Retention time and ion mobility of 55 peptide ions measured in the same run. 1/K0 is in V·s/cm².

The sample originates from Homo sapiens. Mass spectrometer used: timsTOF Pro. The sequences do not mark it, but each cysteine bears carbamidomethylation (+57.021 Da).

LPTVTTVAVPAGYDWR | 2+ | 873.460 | 74.8 min | 1.099
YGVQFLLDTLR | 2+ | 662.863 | 87.8 min | 0.970
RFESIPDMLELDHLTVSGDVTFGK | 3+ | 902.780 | 89.3 min | 1.020
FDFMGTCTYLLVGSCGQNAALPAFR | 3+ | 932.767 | 100.6 min | 1.137
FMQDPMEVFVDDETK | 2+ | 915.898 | 82.5 min | 1.121
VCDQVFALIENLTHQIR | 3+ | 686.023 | 102.7 min | 0.974
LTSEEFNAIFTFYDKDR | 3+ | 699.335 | 82.6 min | 0.897
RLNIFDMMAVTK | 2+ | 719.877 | 74.3 min | 1.020
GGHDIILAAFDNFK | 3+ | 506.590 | 75.7 min | 0.797
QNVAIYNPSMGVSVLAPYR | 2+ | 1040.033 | 78.2 min | 1.205
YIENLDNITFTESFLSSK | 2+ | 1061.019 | 89.2 min | 1.209
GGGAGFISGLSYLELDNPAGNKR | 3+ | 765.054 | 77.9 min | 0.977
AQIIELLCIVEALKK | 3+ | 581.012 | 100.2 min | 0.856
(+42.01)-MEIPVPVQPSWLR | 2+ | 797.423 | 103.7 min | 1.016
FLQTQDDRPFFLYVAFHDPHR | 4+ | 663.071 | 75.1 min | 0.920
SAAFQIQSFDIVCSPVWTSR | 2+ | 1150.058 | 93.6 min | 1.254
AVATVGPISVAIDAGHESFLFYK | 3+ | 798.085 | 91.2 min | 0.997
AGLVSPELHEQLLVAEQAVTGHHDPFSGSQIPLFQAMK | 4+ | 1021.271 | 97.5 min | 1.115
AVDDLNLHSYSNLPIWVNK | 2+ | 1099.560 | 77.3 min | 1.249
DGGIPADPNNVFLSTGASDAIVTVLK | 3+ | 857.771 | 100.5 min | 1.089
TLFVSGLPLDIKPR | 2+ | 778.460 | 75.6 min | 1.145
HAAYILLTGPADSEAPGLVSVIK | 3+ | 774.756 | 81.3 min | 0.952
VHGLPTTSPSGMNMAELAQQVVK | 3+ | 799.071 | 73.6 min | 1.000
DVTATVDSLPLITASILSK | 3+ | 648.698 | 105.6 min | 0.947
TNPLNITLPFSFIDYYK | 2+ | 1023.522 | 106.2 min | 1.193
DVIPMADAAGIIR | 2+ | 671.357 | 75.2 min | 0.966
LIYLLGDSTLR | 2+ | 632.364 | 73.0 min | 0.955
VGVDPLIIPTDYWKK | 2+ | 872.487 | 87.7 min | 1.124
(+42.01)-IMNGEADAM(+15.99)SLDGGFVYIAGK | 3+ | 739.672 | 72.9 min | 0.919
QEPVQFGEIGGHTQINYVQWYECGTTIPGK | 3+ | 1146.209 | 80.1 min | 1.135
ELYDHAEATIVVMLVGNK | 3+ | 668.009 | 86.6 min | 0.947
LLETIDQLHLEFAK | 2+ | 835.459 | 76.2 min | 1.129
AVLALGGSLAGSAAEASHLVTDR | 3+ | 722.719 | 77.5 min | 1.011
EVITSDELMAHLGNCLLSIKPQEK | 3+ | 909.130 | 84.4 min | 1.141
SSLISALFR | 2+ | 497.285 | 76.1 min | 0.836
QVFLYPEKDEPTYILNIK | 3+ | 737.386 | 76.4 min | 0.960
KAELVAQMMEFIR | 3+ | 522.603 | 80.2 min | 0.836
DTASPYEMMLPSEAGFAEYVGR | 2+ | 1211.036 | 93.3 min | 1.279
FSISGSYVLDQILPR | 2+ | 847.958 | 93.8 min | 1.084
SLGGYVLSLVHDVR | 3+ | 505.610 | 81.4 min | 0.849
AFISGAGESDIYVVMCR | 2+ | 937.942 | 74.2 min | 1.134
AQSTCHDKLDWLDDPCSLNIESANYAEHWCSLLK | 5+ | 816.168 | 87.9 min | 1.005
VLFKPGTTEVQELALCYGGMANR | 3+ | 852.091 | 76.9 min | 0.969
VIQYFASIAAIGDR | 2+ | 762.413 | 77.6 min | 1.117
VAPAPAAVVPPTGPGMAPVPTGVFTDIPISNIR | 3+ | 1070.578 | 100.5 min | 1.099
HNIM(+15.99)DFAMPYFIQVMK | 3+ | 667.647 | 89.6 min | 0.932
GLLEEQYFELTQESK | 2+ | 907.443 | 74.7 min | 1.119
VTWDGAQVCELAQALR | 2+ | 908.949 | 81.3 min | 1.116
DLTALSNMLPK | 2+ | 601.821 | 80.3 min | 0.950
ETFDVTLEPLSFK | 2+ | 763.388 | 83.4 min | 1.024
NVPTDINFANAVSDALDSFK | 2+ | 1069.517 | 103.5 min | 1.253
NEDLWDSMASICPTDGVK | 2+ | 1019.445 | 79.7 min | 1.149
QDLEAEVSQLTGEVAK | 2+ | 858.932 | 77.1 min | 1.109
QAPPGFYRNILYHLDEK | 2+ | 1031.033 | 77.1 min | 1.182
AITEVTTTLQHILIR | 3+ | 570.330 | 79.8 min | 0.846